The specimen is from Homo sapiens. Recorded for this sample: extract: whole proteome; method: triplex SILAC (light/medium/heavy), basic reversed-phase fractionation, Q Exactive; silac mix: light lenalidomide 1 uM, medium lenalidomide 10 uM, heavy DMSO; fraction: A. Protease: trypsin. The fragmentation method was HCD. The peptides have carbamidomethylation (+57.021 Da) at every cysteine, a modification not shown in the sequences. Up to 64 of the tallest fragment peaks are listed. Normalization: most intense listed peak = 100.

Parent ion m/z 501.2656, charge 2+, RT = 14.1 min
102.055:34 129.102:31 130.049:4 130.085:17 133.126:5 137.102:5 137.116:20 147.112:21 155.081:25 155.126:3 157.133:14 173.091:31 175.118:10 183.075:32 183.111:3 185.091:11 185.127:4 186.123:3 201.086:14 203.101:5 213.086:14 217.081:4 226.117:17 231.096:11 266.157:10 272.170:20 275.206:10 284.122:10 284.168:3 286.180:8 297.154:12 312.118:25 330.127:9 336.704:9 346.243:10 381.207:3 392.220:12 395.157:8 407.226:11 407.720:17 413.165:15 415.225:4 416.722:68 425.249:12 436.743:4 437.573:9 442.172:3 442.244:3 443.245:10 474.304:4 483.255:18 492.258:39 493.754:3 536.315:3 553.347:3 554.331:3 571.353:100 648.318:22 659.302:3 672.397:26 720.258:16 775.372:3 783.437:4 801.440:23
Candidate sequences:
1) EAETPQAKK [confident]
Modifications: none; Formula: C42H72N12O16; Precursor error: -2.3 ppm; Explained intensity: 60%; Cleavages seen: 8 of 8; Source protein: Nucleolar and coiled-body phosphoprotein 1 (NOLC1, Q14978); Residues: 594-602; Species: Homo sapiens; Neutral mass: 1000.517 Da; Order not fixed by the main ion series: none
Ions assigned:
102.055 34 a1
129.102 31 y1-H2O
130.049 4 ?
130.085 17 y1-NH3
133.126 5 ?
137.102 5 ?
137.116 20 ?
147.112 21 y1
155.081 25 ?
155.126 3 ?
157.133 14 ?
173.091 31 a2
175.118 10 ?
183.075 32 b2-H2O
183.111 3 ?
185.091 11 ?
185.127 4 ?
186.123 3 ?
201.086 14 b2
203.101 5 internal ET-CO
213.086 14 internal ET-H2O
217.081 4 ?
226.117 17 internal PQ
231.096 11 internal ET
266.157 10 ?
272.170 20 ?
275.206 10 y2
284.122 10 ?
284.168 3 ?
286.180 8 y5^2
297.154 12 internal PQA
312.118 25 b3-H2O
330.127 9 b3
336.704 9 y6^2
346.243 10 y3
381.207 3 ?
392.220 12 y7-H2O^2
395.157 8 ?
407.226 11 ?
407.720 17 ?
413.165 15 b4-H2O
415.225 4 ?
416.722 68 ?
425.249 12 internal PQAK
436.743 4 y8^2
437.573 9 ?
442.172 3 ?
442.244 3 ?
443.245 10 ?
474.304 4 y4
483.255 18 ?
492.258 39 prec-H2O^2
493.754 3 ?
536.315 3 ?
553.347 3 ?
554.331 3 y5-NH3
571.353 100 y5
648.318 22 ?
659.302 3 ?
672.397 26 y6
720.258 16 ?
775.372 3 ?
783.437 4 y7-H2O
801.440 23 y7